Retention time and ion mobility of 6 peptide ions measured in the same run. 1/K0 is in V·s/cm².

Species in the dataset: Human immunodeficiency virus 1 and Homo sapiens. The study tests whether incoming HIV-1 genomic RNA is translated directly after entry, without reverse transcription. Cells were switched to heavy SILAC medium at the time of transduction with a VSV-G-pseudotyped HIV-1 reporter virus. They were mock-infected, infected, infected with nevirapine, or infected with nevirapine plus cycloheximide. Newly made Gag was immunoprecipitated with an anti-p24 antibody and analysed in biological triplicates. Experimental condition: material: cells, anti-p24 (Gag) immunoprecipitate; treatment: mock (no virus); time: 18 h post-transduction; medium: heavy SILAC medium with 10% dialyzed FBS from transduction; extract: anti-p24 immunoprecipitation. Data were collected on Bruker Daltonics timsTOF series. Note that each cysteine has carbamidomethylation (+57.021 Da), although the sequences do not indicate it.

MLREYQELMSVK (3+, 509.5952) RT 20.8 min; 1/K0 = 0.786
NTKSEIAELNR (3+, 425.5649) RT 7.7 min; 1/K0 = 0.726
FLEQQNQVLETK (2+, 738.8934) RT 16.0 min; 1/K0 = 1.048
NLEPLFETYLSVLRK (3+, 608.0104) RT 37.2 min; 1/K0 = 0.902
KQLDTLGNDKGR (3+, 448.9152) RT 4.4 min; 1/K0 = 0.793
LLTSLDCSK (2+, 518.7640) RT 11.3 min; 1/K0 = 0.837